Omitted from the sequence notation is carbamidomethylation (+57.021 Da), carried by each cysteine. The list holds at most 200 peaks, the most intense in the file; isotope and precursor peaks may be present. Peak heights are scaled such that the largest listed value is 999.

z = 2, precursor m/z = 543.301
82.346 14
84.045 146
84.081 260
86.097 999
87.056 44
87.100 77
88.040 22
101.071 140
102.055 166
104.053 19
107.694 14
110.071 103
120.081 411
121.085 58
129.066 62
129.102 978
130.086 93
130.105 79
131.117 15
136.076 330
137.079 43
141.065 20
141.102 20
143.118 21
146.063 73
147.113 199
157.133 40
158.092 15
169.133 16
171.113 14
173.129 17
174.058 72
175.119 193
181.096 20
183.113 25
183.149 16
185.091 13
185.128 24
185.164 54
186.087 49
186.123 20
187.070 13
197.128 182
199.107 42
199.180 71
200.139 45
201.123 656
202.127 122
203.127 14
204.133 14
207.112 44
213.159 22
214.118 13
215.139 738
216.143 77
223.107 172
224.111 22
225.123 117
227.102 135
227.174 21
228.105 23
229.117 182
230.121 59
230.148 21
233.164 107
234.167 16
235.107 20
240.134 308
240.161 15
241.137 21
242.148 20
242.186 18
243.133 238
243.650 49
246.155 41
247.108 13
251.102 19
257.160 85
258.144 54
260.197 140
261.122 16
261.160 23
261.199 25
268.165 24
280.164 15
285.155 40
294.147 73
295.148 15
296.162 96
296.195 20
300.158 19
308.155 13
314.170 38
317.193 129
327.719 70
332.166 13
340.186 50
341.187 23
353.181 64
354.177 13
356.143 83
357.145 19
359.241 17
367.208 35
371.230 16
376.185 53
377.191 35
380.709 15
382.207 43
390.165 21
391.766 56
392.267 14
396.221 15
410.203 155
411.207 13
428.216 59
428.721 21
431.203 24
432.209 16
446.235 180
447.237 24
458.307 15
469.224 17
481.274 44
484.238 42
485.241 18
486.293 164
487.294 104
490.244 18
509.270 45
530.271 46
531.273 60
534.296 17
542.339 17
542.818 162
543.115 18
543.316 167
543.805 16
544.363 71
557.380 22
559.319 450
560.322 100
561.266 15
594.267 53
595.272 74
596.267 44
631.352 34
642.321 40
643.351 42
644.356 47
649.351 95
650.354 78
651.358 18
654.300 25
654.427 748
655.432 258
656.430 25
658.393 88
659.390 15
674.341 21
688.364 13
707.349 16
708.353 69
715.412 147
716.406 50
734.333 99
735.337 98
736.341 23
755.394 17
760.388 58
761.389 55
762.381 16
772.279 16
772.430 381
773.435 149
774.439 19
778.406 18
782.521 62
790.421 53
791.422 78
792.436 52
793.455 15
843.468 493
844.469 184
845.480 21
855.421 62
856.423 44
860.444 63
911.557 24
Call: ELAGGVLEAAR, probability 99%
Molecular formula: C46H80N14O16 | Calculated monoisotopic mass: 1084.5877 Da | Bonds covered: 9 of 10 | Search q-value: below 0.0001 | Protein match: Uncharacterized protein (A0A7M7IPT6) | Location: 254-264 | Protein's organism: Nasonia vitripennis | Observed mass: 1084.587 Da | Residues the ladder does not order: E1-L2
Peak assignments:
m/z 84.045: immonium E-H2O
m/z 86.097: immonium L/I
m/z 87.100: immonium L/I+i
m/z 102.055: a1
m/z 158.092: y1-NH3
m/z 175.119: y1
m/z 186.087: AGG internal
m/z 214.118: GGV internal
m/z 215.139: a2
m/z 216.143: a2+i
m/z 225.123: b2-H2O
m/z 242.148: LAG internal
m/z 243.133: b2
m/z 246.155: y2
m/z 280.164: y5(2+)
m/z 285.155: AGGV internal
m/z 296.162: b3-H2O
m/z 314.170: b3
m/z 317.193: y3
m/z 353.181: b4-H2O
m/z 410.203: b5-H2O
m/z 411.207: b5-H2O+i
m/z 428.216: b5
m/z 446.235: y4
m/z 447.237: y4+i
m/z 509.270: b6-H2O
m/z 534.296: p-H2O(2+)
m/z 559.319: y5
m/z 560.322: y5+i
m/z 658.393: y6
m/z 715.412: y7
m/z 772.430: y8
m/z 773.435: y8+i
m/z 774.439: y8+2i
m/z 843.468: y9
m/z 844.469: y9+i
Likely also present: DIFIYHM[Oxidation]K, 2+, precursor 541.77. Ions: y1 147.113, b2 229.117, y2 294.147, b3 376.185, y3 431.203, y4 594.267, y5 707.349

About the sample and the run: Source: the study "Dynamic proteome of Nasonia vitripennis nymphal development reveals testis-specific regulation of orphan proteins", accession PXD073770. Sampled organism(s): Nasonia vitripennis. The sample was digested using trypsin. Mass spectrometer used: Q Exactive HF.